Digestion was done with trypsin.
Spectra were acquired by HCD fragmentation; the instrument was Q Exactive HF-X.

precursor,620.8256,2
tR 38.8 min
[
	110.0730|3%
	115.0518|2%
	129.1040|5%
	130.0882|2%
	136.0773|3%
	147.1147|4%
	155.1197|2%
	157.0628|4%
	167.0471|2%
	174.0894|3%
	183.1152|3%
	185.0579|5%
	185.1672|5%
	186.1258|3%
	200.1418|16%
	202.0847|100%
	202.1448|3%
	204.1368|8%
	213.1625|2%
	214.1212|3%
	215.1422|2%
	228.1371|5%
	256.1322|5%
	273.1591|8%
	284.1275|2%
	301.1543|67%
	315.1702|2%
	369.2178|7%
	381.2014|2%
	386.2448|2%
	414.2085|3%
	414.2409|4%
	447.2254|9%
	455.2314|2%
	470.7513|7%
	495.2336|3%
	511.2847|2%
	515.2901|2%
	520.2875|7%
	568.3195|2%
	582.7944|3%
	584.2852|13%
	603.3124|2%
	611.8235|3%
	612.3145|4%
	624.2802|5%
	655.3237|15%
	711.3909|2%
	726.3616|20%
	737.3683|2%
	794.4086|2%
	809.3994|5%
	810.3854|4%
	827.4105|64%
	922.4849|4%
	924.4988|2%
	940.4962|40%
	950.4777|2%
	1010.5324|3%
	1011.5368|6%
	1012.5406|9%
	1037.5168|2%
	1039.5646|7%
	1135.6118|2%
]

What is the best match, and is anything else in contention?
  SNVITAAHNEGK (confidence 99%)

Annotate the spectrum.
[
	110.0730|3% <imm H>
	115.0518|2% <unknown>
	129.1040|5% <y1-H2O+>
	130.0882|2% <y1-NH3+>
	136.0773|3% <unknown>
	147.1147|4% <y1+>
	155.1197|2% <unknown>
	157.0628|4% <unknown>
	167.0471|2% <unknown>
	174.0894|3% <a2+>
	183.1152|3% <unknown>
	185.0579|5% <b2-NH3+>
	185.1672|5% <int(VI-CO)>
	186.1258|3% <y2-H2O+>
	200.1418|16% <unknown>
	202.0847|100% <b2+>
	202.1448|3% <unknown>
	204.1368|8% <y2+>
	213.1625|2% <int(VI)>
	214.1212|3% <int(NV)>
	215.1422|2% <int(IT)>
	228.1371|5% <unknown>
	256.1322|5% <unknown>
	273.1591|8% <a3+>
	284.1275|2% <b3-NH3+>
	301.1543|67% <b3+>
	315.1702|2% <y3-H2O+>
	369.2178|7% <unknown>
	381.2014|2% <unknown>
	386.2448|2% <a4+>
	414.2085|3% <y8++>
	414.2409|4% <b4+>
	447.2254|9% <y4+>
	455.2314|2% <unknown>
	470.7513|7% <y9++>
	495.2336|3% <unknown>
	511.2847|2% <y10-H2O++>
	515.2901|2% <b5+>
	520.2875|7% <y10++>
	568.3195|2% <b6-H2O+>
	582.7944|3% <unknown>
	584.2852|13% <y5+>
	603.3124|2% <unknown>
	611.8235|3% <prec-H2O++>
	612.3145|4% <prec-NH3++>
	624.2802|5% <unknown>
	655.3237|15% <y6+>
	711.3909|2% <unknown>
	726.3616|20% <y7+>
	737.3683|2% <unknown>
	794.4086|2% <unknown>
	809.3994|5% <y8-H2O+>
	810.3854|4% <y8-NH3+>
	827.4105|64% <y8+>
	922.4849|4% <y9-H2O+>
	924.4988|2% <unknown>
	940.4962|40% <y9+>
	950.4777|2% <unknown>
	1010.5324|3% <unknown>
	1011.5368|6% <unknown>
	1012.5406|9% <unknown>
	1037.5168|2% <b10+>
	1039.5646|7% <y10+>
	1135.6118|2% <unknown>
]

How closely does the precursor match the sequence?
Calculated m/z: 620.8177; error: +12.8 ppm.

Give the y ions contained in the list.
y1, y2, y4, y5, y6, y7, y8, y9 and y10.

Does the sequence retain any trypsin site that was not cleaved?
No missed sites.